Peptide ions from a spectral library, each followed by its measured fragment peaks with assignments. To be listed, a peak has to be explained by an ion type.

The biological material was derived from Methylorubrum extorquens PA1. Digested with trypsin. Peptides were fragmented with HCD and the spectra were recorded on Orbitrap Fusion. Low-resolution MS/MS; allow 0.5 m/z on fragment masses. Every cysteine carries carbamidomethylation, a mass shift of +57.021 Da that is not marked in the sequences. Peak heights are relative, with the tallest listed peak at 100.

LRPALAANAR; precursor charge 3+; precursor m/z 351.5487
'158.13': 19.7 [y1-NH3+]
'175.14': 47.2 [y1+]
'229.10': 16.0 [y2-NH3+]
'246.16': 17.4 [y2+]
'253.17': 52.5 [b2-NH3+]
'270.18': 29.4 [b2+]
'343.14': 23.3 [y3-NH3+]
'360.16': 59.8 [y3+]
'361.15': 10.9 [y3+ M+1]
'414.17': 10.3 [y4-NH3+]
'431.22': 86.1 [y4+]
'432.21': 27.3 [y4+ M+1]
'438.30': 100.0 [b4+]
'439.26': 30.2 [b4+ M+1]
'502.27': 80.7 [y5+]
'503.25': 23.7 [y5+ M+1]
'551.40': 59.2 [b5+]
'552.38': 26.6 [b5+ M+1]
'622.44': 23.7 [b6+]
'623.40': 11.6 [b6+ M+1]
Reliability: high, 99%